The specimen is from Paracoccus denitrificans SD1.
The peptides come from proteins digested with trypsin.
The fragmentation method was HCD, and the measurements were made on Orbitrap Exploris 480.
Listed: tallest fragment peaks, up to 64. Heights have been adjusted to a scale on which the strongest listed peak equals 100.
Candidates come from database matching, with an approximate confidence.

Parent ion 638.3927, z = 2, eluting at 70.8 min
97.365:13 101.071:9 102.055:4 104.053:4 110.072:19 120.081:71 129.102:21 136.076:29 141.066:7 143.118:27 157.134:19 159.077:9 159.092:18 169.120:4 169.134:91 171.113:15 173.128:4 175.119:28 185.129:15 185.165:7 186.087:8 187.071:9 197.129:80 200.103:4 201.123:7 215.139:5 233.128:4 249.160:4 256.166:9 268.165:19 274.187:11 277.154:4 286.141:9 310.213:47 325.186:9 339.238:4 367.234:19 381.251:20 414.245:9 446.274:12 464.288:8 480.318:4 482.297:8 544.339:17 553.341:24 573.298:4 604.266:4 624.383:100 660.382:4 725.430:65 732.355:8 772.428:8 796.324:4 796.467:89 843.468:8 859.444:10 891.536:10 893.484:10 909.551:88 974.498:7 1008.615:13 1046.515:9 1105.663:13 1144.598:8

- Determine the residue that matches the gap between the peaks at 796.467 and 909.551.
  The gap equals 113.084 and corresponds to leucine or isoleucine (L/I), which has a residue mass of 113.084.

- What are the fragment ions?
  {"175.119": "y1 +R", "414.245": "y4 +PAA", "624.383": "y6 +PL", "725.430": "y7 +T", "796.467": "y8 +A", "909.551": "y9 +L", "1008.615": "y10 +V", "1105.663": "y11 +P", "553.341": "y11^2", "171.113": "b2 +GI", "268.165": "b3 +P", "367.234": "b4 +V", "480.318": "b5 +L", "891.536": "y9-18", "446.274": "y9-18^2", "544.339": "y11-18^2", "143.118": "a2", "339.238": "a4", "157.134": "int LA-28", "169.134": "int PV-28", "185.129": "int LA", "197.129": "int PV", "310.213": "int IPV", "381.251": "int PVLA", "482.297": "int PVLAT"}

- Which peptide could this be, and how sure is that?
  GIPVLATPLPAAR [very high]

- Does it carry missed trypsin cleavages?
  Zero missed sites.

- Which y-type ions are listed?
  y1, y4, y6, y7, y8, y9, y10 and y11.

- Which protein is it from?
  Glycosyl transferase, group 1 (Pden_2295, A1B4E2), residues 336 to 348.